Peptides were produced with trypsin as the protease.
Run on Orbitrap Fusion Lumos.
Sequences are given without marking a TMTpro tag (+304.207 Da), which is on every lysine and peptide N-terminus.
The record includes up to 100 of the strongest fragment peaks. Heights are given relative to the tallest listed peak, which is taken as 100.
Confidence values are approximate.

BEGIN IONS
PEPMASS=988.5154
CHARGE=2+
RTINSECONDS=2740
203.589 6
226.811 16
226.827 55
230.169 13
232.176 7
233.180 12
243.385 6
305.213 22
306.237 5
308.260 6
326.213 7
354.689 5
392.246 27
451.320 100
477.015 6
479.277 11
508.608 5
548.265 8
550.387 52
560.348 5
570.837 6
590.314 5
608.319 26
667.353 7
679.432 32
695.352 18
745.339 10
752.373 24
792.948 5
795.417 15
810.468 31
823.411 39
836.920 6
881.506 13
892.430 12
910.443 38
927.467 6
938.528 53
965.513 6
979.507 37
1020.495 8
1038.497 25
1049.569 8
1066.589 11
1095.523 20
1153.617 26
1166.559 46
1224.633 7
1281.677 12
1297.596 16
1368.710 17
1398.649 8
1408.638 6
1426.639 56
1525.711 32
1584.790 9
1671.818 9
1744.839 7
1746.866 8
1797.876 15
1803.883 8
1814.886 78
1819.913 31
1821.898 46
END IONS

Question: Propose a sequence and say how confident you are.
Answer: SSESGASQGAMEVK (near certain)

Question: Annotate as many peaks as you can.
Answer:
* 451.320 = y1
* 1426.639 = b12
* 938.528 = y6
* 550.387 = y2
* 1166.559 = b10
* 823.411 = b6
* 910.443 = b7
* 979.507 = precursor-H2O++
* 1525.711 = b13
* 679.432 = y3
* 810.468 = y4
* 392.246 = b1
* 1153.617 = y8
* 608.319 = b3
* 1038.497 = b8
* 752.373 = b5
* 305.213 = cleaved tag
* 1095.523 = b9
* 695.352 = b4
* 1368.710 = y11
* 1297.596 = b11
* 795.417 = a6
* 881.506 = y5
* 1281.677 = y10
* 892.430 = b7-H2O
* 1066.589 = y7
* 479.277 = b2
* 1584.790 = y13
* 1020.495 = b8-H2O
* 1049.569 = y7-NH3
* 1398.649 = a12
* 667.353 = a4
* 1408.638 = b12-H2O
* 590.314 = b3-H2O

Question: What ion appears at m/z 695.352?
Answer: It is b4 at m/z 695.352: the first 4 residues (SSES), charge 1+.

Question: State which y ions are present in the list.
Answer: y1, y2, y3, y4, y5, y6, y7, y8, y10, y11 and y13.